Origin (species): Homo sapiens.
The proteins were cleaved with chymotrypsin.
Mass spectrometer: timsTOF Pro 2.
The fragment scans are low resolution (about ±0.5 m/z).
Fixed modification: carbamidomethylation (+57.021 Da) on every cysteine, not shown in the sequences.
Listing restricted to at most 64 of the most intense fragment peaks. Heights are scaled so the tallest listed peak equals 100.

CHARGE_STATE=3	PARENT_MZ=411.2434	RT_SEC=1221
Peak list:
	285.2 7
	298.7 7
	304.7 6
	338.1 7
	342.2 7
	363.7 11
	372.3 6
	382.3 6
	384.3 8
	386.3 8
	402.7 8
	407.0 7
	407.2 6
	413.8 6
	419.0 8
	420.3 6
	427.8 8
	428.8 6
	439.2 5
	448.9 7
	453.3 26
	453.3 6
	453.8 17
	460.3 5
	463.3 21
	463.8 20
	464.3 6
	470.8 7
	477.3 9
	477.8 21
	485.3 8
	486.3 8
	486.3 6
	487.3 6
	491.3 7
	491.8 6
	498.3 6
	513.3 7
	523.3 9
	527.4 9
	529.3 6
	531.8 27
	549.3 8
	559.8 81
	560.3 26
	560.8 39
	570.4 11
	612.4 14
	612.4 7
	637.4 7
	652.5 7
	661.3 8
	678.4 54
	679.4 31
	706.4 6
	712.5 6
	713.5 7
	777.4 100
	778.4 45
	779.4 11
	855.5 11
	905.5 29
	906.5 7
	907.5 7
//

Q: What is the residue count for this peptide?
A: Residue count: 11.

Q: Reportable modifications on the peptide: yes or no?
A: No, nothing to report.

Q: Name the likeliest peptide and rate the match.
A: LGGVKVERQVF (0.99)

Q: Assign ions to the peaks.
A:
mz,ion
342.2,b7^2
420.3,b8^2
453.3,y7^2
549.3,y4
559.8,y10^2
678.4,y5
679.4,y5 isotope
777.4,y6
778.4,y6 isotope
905.5,y7
906.5,y7 isotope

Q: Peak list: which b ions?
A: b7 and b8.

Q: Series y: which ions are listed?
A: y4, y5, y6, y7 and y10.

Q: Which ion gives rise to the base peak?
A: The ion y6 accounts for m/z 777.4: the last 6 residues (VERQVF), charge 1+.

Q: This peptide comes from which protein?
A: Cathepsin D (CTSD, P07339), residues 169 to 179.